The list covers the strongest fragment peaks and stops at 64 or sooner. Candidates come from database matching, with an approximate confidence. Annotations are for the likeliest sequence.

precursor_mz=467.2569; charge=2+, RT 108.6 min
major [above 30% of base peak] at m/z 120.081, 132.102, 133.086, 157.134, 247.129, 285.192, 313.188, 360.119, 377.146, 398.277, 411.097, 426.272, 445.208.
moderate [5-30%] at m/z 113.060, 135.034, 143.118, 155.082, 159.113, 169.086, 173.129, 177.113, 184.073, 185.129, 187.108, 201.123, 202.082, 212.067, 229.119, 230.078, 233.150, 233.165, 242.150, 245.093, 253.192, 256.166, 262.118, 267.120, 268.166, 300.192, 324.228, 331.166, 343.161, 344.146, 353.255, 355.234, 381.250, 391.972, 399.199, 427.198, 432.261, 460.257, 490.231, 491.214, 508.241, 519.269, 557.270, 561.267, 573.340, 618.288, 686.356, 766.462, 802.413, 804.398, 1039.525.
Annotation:
mz,ion
132.102,y(1) +L
247.129,y(2) +D
508.241,y(4) +FN
185.129,b(2) +IA
256.166,b(3) +A
313.188,b(4) +G
426.272,b(5) +I
573.340,b(6) +F
802.413,b(8) +ND
229.119,y(2)-H2O
343.161,y(3)-H2O
344.146,y(3)-NH3
490.231,y(4)-H2O
491.214,y(4)-NH3
157.134,a(2)
285.192,a(4)
398.277,a(5)
242.150,int. AGI
377.146,int. FND
120.081,imm. F
Top candidate: IAAGIFNDL
Match confidence: 99%
Modified residues: none; Calculated monoisotopic mass: 932.4967 Da; Bonds covered: 7 of 8; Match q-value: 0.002; Taxon: Homo sapiens; Neutral mass: 932.499 Da; Stretches of unproven order: I1-A2

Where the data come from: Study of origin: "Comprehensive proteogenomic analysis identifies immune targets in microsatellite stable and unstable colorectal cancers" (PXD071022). Organism of origin: Homo sapiens. Digestion protocol: none (no protease). MS used: Orbitrap Ascend.